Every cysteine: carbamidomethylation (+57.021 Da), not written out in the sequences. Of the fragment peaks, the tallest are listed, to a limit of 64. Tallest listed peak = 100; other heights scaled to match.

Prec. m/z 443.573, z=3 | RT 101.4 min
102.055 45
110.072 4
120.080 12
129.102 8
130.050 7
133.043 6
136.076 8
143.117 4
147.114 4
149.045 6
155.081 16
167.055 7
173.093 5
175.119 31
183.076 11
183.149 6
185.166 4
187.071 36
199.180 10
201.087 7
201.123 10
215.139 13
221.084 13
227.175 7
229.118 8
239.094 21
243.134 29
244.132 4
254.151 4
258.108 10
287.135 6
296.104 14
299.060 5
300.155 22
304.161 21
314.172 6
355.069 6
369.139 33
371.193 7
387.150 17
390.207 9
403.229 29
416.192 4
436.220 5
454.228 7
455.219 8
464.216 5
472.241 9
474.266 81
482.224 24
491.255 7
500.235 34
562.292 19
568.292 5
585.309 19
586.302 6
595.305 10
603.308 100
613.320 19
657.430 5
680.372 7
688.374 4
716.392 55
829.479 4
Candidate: EAGELILEAVER
Probability correct: 0.99
PTMs: none | Theoretical neutral mass: 1327.6983 Da | Matched intensity: 73% | Cleavages seen: 10 of 11 | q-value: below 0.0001
Ions assigned:
175.119	y1+
304.161	y2+
403.229	y3+
474.266	y4+
603.308	y5+
716.392	y6+
829.479	y7+
201.087	b2+
258.108	b3+
387.150	b4+
500.235	b5+
613.320	b6+
287.135	y2-NH3+
183.076	b2-H2O+
369.139	b4-H2O+
482.224	b5-H2O+
595.305	b6-H2O+
102.055	a1+
173.093	a2+
472.241	a5+
187.071	int. GE
199.180	int. LI-CO
201.123	int. VE-CO
215.139	int. EL-CO
227.175	int. LI
229.118	int. VE
243.134	int. EL
300.155	int. GEL
314.172	int. LEA
371.193	int. AGEL

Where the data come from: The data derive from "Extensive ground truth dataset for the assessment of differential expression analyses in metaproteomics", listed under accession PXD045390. Proteolysis was carried out with trypsin. Acquisition: HCD on Orbitrap Exploris 480.